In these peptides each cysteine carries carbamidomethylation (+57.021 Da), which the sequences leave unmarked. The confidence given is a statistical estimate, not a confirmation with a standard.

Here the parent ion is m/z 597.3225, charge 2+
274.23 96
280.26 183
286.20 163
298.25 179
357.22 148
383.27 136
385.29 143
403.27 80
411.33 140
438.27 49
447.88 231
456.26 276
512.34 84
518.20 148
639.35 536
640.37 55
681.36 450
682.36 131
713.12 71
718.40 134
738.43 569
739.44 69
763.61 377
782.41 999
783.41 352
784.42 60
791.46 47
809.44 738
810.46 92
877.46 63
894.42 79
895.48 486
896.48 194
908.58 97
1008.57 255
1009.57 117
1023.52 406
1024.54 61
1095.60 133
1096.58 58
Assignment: AVDVAVYDTIK - secure
Chemical formula: C54H88N12O18; Mass error: -2.9 ppm; Observed mass: 1192.630 Da
Fragment annotation:
286.20	b3
357.22	a4
385.29	b4
438.27	b5-H2O
456.26	b5
512.34	y9(2+)
639.35	y5
640.37	y5 13C
718.40	b7
738.43	y6
739.44	y6 13C
791.46	y7-H2O
809.44	y7
810.46	y7 13C
908.58	y8
1023.52	y9
1024.54	y9 13C

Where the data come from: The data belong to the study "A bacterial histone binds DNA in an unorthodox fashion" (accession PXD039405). Recorded for this sample: organism: Bdellovibrio bacteriovorus; material: cells; extract: sucrose gradient top fraction (soluble cytosolic proteins); method: LTQ Orbitrap Velos, CID, 120 min stepped gradient. Proteolysis was carried out with trypsin. MS/MS fragmentation: CID. Fragment tolerance: 0.5 m/z.